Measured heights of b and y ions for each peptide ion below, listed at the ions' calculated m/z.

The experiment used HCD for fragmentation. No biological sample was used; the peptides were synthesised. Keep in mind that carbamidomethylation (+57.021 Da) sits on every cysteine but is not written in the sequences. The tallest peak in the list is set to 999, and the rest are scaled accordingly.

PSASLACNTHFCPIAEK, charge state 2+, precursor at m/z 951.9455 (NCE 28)
147.113	140	y1
276.155	210	y2
343.161	220	b4
347.193	829	y3
456.245	190	b5
527.282	350	b6
557.329	999	y5
673.784	220	b12++
717.360	599	y6
778.853	190	b14++
780.869	170	y13++
801.356	140	b8
814.371	220	b15++
824.385	400	y14++
859.903	759	y15++
864.428	360	y7
878.893	639	b16++
903.419	350	y16++
1001.487	210	y8
1039.463	400	b10
1102.535	170	y9
1186.531	450	b11
1216.578	160	y10
1346.562	639	b12
1376.609	529	y11
1447.646	629	y12
1556.698	370	b14

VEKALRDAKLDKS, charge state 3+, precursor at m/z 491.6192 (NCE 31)
106.050	20	y1
229.118	190	b2
234.145	160	y2
331.198	60	y6++
349.172	60	y3
462.256	60	y4
506.301	250	b9++
523.304	40	y9++
558.822	280	y10++
562.843	50	b10++
590.351	40	y5
620.356	120	b11++
622.870	999	y11++
687.391	589	y12++
812.462	60	b7
883.500	40	b8

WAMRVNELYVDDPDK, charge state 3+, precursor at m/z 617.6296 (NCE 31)
147.113	200	y1
258.124	70	b2
262.140	90	y2
359.193	999	y3
379.692	10	b6++
426.193	30	y7++
444.213	140	b7++
474.219	220	y4
500.755	50	b8++
545.265	10	b4
582.287	10	b9++
589.246	370	y5
644.334	30	b5
688.315	450	y6
731.862	10	y12++
758.377	60	b6
797.383	330	y13++
832.901	539	y14++
851.378	599	y7
887.419	529	b7
964.462	80	y8
1000.503	280	b8
1093.505	10	y9
1163.567	80	b9
1306.616	90	y11

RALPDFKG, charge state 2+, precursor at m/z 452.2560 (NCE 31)
204.134	110	y2
228.146	10	b2
341.230	100	b3
351.203	100	y3
553.309	999	b5
700.378	210	b6

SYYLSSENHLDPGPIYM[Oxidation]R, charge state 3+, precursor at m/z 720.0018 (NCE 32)
175.119	50	y1
251.103	589	b2
322.154	20	y2
348.181	70	y5++
414.166	340	b3
425.218	130	y7++
485.218	80	y3
607.803	60	y10++
664.824	60	y11++
695.354	90	y5
729.346	20	y12++
752.376	90	y6
772.862	120	y13++
816.378	549	y14++
849.429	999	y7
872.920	380	y15++
954.451	290	y16++
964.456	240	y8
1077.540	110	y9
1214.599	20	y10
1309.570	50	b11

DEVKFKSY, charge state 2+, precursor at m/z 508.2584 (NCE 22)
182.081	360	y1
245.077	909	b2
269.113	709	y2
336.689	30	y5++
344.145	230	b3
374.205	30	b6++
386.224	999	y6++
397.208	110	y3
417.721	380	b7++
450.745	410	y7++
472.240	80	b4
544.277	430	y4
619.309	200	b5
672.372	679	y5
747.404	440	b6
771.440	539	y6
834.436	170	b7

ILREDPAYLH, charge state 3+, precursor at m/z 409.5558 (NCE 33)
156.077	999	y1
227.175	20	b2
269.161	220	y2
300.661	100	y5++
314.177	90	b5++
362.703	20	b6++
383.277	20	b3
432.224	150	y3
500.746	40	y8++
503.261	120	y4
512.319	40	b4
557.288	150	y9++
600.314	110	y5
627.346	460	b5
724.399	30	b6
795.436	20	b7
958.499	150	b8

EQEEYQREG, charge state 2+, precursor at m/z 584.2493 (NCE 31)
258.108	180	b2
361.183	480	y3
489.242	559	y4
652.305	749	y5
781.348	490	y6
910.390	999	y7